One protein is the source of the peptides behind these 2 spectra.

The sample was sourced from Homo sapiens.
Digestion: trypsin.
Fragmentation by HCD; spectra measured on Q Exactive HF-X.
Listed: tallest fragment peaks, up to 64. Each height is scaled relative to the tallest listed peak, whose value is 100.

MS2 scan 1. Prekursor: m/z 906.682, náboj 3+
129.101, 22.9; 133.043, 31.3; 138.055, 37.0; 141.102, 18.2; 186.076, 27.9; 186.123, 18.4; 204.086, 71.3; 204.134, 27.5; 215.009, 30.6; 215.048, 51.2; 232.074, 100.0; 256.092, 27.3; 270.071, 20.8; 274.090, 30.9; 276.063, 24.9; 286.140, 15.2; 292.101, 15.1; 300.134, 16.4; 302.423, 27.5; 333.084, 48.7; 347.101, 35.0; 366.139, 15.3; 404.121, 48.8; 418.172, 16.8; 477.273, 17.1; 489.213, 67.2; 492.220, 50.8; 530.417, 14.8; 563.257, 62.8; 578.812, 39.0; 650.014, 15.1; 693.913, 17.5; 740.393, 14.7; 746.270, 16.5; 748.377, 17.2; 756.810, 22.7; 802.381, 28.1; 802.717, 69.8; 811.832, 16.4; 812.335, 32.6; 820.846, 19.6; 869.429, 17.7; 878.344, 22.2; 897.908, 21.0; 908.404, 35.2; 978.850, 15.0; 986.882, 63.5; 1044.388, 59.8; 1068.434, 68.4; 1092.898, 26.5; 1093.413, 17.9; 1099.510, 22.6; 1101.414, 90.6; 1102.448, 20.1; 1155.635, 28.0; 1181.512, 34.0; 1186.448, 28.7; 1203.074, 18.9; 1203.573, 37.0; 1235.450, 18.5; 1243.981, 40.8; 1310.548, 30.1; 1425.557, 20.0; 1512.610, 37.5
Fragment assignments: 204.134 is y2 | 492.220 is y4 | 563.257 is y5 | 748.377 is y6 | 908.404 is y7 | 1068.434 is y8 | 1181.512 is y9 | 1310.548 is y10 | 1512.610 is y12 | 756.810 is y12++ | 820.846 is y13++ | 878.344 is y14++ | 986.882 is y16++ | 1044.388 is y17++ | 1101.414 is y18++ | 1186.448 is y20++ | 1243.981 is y21++ | 232.074 is b2 | 347.101 is b3 | 404.121 is b4 | 746.270 is b7 | 129.101 is y1-H2O | 186.123 is y2-H2O | 811.832 is y13-H2O++ | 812.335 is y13-NH3++ | 1092.898 is y18-NH3++ | 1235.450 is y21-NH3++ | 276.063 is internal C[+57.0215]D | 286.140 is internal DGI | 333.084 is internal C[+57.0215]DG | 133.043 is imm C(cam)
Shortlist:
- AC[+57.0215]DGINDC[+57.0215]GDQSDELC[+57.0215]C[+57.0215]K[+57.0215]AC[+57.0215]QGK - 90%

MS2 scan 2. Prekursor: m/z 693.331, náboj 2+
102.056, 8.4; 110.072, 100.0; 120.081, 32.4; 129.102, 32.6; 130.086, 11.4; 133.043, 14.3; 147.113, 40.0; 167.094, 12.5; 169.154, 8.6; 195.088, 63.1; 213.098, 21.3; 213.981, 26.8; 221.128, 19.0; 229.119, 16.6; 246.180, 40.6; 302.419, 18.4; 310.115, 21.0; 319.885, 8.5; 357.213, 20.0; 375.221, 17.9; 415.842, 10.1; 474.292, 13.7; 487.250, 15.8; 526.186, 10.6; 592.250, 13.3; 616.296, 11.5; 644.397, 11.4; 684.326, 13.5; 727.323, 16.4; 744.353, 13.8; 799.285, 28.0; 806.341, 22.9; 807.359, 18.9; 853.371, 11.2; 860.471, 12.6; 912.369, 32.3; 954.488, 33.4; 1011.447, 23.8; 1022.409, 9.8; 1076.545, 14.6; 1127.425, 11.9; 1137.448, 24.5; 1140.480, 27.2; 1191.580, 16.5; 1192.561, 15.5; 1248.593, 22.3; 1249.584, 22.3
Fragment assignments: 147.113 is y1 | 246.180 is y2 | 375.221 is y3 | 474.292 is y4 | 644.397 is y6 | 860.471 is y8 | 1076.545 is y10 | 1191.580 is y11 | 1248.593 is y12 | 195.088 is b2 | 310.115 is b3 | 526.186 is b5 | 799.285 is b8 | 912.369 is b9 | 1011.447 is b10 | 1140.480 is b11 | 129.102 is y1-H2O | 130.086 is y1-NH3 | 357.213 is y3-H2O | 167.094 is a2 | 684.326 is p-H2O++ | 229.119 is internal VE | 102.056 is imm E | 110.072 is imm H
Shortlist:
- HGN[+0.9840]TDSEGIVEVK - 99%

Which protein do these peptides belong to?
Complement factor I (CFI, P05156).

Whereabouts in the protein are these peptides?
HGNTDSEGIVEVK (118-130), ACDGINDCGDQSDELCCKACQGK (240-262).

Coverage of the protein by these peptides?
36 of 583 residues; coverage 6%.